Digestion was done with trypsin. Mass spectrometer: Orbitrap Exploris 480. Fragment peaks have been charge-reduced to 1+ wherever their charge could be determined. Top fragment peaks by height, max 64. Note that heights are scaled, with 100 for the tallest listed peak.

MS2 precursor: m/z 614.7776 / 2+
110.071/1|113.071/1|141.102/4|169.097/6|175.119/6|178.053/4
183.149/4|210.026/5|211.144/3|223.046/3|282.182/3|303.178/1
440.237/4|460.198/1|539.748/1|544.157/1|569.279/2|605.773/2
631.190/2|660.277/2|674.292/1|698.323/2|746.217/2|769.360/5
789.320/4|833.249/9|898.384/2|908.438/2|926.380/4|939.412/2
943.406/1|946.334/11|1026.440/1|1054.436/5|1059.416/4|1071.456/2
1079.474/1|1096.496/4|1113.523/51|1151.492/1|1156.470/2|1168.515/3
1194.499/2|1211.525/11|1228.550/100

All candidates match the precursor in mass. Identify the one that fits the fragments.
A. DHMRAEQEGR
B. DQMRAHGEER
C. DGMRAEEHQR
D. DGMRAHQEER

Candidate C. Matched fragment ions of the b and y series: 3 for A, 4 for B, 12 for C and 6 for D.

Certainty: 99%
Peaks accounted for:
110.071 immonium H
175.119 y1
303.178 y2
440.237 y3
460.198 b4
569.279 y4
605.773 p-18(2+)
660.277 b6
698.323 y5
769.360 y6
789.320 b7
898.384 a8
908.438 y7-17
926.380 b8
1026.440 a9
1054.436 b9
1096.496 y9-17
1113.523 y9
1228.550 p